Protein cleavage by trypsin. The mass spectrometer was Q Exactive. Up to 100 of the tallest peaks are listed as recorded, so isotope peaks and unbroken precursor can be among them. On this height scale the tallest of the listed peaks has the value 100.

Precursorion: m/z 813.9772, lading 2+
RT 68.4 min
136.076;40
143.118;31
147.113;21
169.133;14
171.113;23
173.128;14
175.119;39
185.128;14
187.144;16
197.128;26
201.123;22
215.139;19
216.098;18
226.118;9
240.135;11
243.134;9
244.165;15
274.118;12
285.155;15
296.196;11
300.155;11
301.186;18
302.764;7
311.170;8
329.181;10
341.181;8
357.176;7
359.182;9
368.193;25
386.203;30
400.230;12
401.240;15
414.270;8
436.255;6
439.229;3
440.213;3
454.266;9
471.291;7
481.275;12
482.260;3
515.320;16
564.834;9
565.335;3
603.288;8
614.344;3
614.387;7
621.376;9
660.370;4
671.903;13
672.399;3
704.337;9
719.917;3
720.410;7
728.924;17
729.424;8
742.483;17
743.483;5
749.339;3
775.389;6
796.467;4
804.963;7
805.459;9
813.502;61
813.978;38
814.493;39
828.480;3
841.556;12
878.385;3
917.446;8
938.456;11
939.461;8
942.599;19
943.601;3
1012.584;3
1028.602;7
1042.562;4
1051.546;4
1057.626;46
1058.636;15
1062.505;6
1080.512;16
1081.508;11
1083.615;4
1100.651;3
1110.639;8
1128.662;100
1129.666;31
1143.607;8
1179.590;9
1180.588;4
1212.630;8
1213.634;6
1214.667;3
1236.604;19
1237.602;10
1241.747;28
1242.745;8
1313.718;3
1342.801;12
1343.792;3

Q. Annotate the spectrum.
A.
1128.662: y11
1057.626: y10
813.978: prec++
1129.666: y11 isotope
143.118: a2
386.203: b4
1241.747: y12
197.128: int TL-H2O
368.193: b4-H2O
171.113: b2
201.123: int TV
147.113: y1
215.139: int TL
942.599: y9
216.098: int NT
301.186: y3
742.483: y7
728.924: y14++
515.320: y5
187.144: int TL-CO
285.155: b3
1058.636: y10 isotope
244.165: y2
185.128: int LA
173.128: int TV-CO
671.903: y13++
841.556: y8
481.275: b5-H2O
1342.801: y13
300.155: int LAD
329.181: int LNT
621.376: y12++
564.834: y11++
805.459: prec-NH3++
414.270: y4
1242.745: y12 isotope
1110.639: y11-H2O
311.170: int LNT-H2O
729.424: y14++ isotope
614.387: y6
720.410: y14-NH3++
804.963: prec-H2O++
743.483: y7 isotope
482.260: b5-NH3
719.917: y14-H2O++
672.399: y13++ isotope
565.335: y11++ isotope
943.601: y9 isotope

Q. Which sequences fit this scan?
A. GLNTLADTVKVTLGPK 0.99

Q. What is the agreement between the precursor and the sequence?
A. Error in ppm: +2.8 (calculated m/z 813.9749).

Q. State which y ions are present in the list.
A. y1, y2, y3, y4, y5, y6, y7, y8, y9, y10, y11, y12, y13 and y14.

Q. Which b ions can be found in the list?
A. b2, b3 and b4.

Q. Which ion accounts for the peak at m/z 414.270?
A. At m/z 414.270 the ion is y4, which denotes the last 4 residues (LGPK), charge 1+.